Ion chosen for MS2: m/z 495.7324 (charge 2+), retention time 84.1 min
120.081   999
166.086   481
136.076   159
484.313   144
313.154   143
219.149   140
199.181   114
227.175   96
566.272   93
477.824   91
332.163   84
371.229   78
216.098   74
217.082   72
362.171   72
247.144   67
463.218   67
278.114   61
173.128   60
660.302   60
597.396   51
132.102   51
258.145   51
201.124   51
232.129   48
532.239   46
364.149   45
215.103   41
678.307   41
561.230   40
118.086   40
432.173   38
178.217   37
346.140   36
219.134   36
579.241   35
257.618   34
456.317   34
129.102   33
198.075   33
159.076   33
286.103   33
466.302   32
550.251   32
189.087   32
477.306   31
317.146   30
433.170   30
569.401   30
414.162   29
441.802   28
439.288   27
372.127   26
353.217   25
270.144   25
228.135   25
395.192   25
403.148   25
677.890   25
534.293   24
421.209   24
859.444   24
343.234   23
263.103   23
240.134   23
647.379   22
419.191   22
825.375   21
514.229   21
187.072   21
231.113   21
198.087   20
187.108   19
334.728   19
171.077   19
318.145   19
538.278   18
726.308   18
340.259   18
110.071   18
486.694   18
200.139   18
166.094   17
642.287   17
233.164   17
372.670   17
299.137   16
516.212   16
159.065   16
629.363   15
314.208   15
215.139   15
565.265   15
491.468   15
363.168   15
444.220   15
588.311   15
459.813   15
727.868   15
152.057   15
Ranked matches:
  VFDTSQFF (0.99)
Calculated monoisotopic mass: 989.4494 Da | Mass error: +0.8 ppm | Intensity explained: 49% | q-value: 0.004 | Source protein: Interferon regulatory factor 8 (IRF8, Q02556) | Position in protein: 321-328 | Protein's organism: Homo sapiens | Neutral mass: 989.450 Da | Residues the ladder does not order: V1-F2
Assignments: 120.081 imm. F, 166.086 y1, 171.077 int TS-H2O, 189.087 int TS, 198.087 int SQ-H2O, 216.098 int SQ, 217.082 int DT, 219.149 a2, 247.144 b2, 263.103 int FD, 299.137 int TSQ-H2O, 313.154 y2, 317.146 int TSQ, 346.140 int FDT-H2O, 362.171 b3, 363.168 int SQF, 364.149 int FDT, 432.173 int DTSQ, 463.218 b4, 532.239 b5-H2O, 550.251 b5, 660.302 b6-H2O, 678.307 b6, 726.308 y6-H2O, 825.375 b7

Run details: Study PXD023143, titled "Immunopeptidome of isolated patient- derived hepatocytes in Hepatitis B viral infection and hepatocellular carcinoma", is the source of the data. The sample was sourced from Homo sapiens. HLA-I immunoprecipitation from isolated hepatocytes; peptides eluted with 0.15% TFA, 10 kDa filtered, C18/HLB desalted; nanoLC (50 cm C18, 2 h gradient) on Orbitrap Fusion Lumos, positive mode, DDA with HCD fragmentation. Recorded for this sample: extract: HLA-I bound peptides (immunoprecipitation). Digestion enzyme: none used. Instrument and fragmentation method: Orbitrap Fusion Lumos, HCD.